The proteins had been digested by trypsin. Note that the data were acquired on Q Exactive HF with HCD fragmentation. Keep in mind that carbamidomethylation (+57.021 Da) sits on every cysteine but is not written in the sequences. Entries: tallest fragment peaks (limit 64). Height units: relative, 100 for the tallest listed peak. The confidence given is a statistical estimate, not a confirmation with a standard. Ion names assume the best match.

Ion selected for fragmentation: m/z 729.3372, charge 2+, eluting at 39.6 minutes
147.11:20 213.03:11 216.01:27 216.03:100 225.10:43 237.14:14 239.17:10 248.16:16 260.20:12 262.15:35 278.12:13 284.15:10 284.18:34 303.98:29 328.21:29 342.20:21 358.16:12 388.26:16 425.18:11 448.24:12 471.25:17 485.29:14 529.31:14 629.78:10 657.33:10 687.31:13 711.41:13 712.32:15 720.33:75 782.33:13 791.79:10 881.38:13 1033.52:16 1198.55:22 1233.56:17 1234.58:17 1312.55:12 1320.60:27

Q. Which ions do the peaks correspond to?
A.
147.11 y1 +K
248.16 y2 +T
448.24 y4 +EA
1233.56 y11
1320.60 y12 +S
225.10 b2 +HS
425.18 b4 +AE
782.33 b7 +GNW
881.38 b8 +V
278.12 b3-H2O
720.33 p-H2O++
358.16 int(VEE)

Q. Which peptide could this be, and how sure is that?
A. HSAEGNWVEEATK (confident)

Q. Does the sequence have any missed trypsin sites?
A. Missed cleavages: none.